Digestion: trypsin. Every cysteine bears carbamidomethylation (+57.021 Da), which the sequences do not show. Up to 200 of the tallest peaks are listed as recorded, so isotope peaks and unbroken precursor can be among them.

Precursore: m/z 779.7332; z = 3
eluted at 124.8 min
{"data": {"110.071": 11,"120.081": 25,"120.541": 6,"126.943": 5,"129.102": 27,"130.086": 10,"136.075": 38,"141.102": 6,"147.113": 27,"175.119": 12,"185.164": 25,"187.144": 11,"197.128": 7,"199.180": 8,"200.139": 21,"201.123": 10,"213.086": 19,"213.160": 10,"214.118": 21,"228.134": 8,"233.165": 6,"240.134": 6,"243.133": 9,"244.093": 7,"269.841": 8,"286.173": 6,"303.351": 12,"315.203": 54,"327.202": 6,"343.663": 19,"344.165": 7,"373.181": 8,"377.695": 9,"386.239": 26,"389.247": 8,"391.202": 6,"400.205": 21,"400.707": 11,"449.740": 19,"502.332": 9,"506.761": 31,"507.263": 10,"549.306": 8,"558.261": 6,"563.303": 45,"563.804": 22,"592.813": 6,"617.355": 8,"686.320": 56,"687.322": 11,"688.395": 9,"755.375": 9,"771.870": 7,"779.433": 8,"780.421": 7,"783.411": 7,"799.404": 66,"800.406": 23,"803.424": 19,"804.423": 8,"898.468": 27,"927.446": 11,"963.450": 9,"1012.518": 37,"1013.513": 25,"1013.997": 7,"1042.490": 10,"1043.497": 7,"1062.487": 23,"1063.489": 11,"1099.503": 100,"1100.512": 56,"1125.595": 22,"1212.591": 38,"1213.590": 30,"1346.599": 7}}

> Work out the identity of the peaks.
y1 +K = 147.11; y3 +PA = 315.20; y4 +A = 386.24; y5 +Y = 549.31; y7 +AY = 783.41; y9 +GS = 927.45; y10 +D = 1042.49; y11 +G = 1099.50; y12 +L = 1212.59; b3 +TRN[+0.9840] = 373.18; b6 +GGA = 558.26; b7 +Q = 686.32; b7++ = 343.66; b8 +I = 799.40; b8++ = 400.21; b9 +V = 898.47; b9++ = 449.74; b10 +N = 1012.52; b10++ = 506.76; b11 +L = 1125.60; b11++ = 563.30; y1-H2O = 129.10; y1-NH3 = 130.09; y2-H2O = 200.14; y2-NH3 = 201.12; b8-H2O++ = 391.20; IV-CO internal = 185.16; IV internal = 213.16; VN internal = 214.12; NL internal = 228.13; APA internal = 240.13; IVN internal = 327.20; imm. Y = 136.08; b7++ M+1 = 344.17; b8++ M+1 = 400.71; b10++ M+1 = 507.26; b11++ M+1 = 563.80; b7 M+1 = 687.32; b8 M+1 = 800.41; b10 M+1 = 1013.51; y10 M+1 = 1043.50; y11 M+1 = 1100.51; y12 M+1 = 1213.59

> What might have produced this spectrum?
* TRN[+0.9840]GGAQIVNLLGDGSAYYAPAK (95%)